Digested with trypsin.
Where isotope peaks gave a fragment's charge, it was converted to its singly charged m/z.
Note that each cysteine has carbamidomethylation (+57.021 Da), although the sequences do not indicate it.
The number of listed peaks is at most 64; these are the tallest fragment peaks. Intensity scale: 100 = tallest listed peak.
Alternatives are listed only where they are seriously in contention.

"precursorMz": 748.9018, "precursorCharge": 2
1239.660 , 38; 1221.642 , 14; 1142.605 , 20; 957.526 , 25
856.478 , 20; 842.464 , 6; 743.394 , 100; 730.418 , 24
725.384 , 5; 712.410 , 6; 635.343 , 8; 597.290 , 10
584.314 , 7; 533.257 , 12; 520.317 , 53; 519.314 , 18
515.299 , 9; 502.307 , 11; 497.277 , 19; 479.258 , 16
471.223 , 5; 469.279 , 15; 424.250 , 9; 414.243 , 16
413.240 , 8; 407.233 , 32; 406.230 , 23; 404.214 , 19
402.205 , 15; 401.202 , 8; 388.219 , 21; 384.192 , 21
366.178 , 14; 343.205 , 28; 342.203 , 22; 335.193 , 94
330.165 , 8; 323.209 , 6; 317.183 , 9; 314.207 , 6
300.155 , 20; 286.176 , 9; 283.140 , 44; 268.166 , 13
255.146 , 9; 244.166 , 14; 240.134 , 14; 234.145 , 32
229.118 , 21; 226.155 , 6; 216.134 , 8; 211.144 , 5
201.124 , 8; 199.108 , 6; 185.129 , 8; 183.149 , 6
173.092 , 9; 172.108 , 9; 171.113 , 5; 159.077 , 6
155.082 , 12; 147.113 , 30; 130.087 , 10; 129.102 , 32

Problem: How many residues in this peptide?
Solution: 15 residues long.

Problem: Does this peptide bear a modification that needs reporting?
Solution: No.

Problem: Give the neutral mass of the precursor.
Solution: From (m/z − 1.00728) × 2 we get 1495.789 Da.

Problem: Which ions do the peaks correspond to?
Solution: 147.113 -> y(1) | 404.214 -> y(4) | 533.257 -> y(5) | 743.394 -> y(7) | 856.478 -> y(8) | 957.526 -> y(9) | 1142.605 -> y(11) | 1239.660 -> y(12) | 159.077 -> b(2) | 1221.642 -> b(13) | 129.102 -> y(1)-H2O | 130.087 -> y(1)-NH3 | 330.165 -> y(3)-NH3 | 725.384 -> y(7)-H2O | 240.134 -> b(3)-H2O | 283.140 -> PGQ internal | 300.155 -> IEG internal | 597.290 -> PIEGAE internal

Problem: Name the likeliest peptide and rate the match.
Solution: ASVPGQTLPIEGAEK (99%)

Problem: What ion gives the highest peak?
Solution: m/z 743.394 = y(7); the last 7 residues (PIEGAEK), charge 1+.

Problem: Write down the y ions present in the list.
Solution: y1, y4, y5, y7, y8, y9, y11 and y12.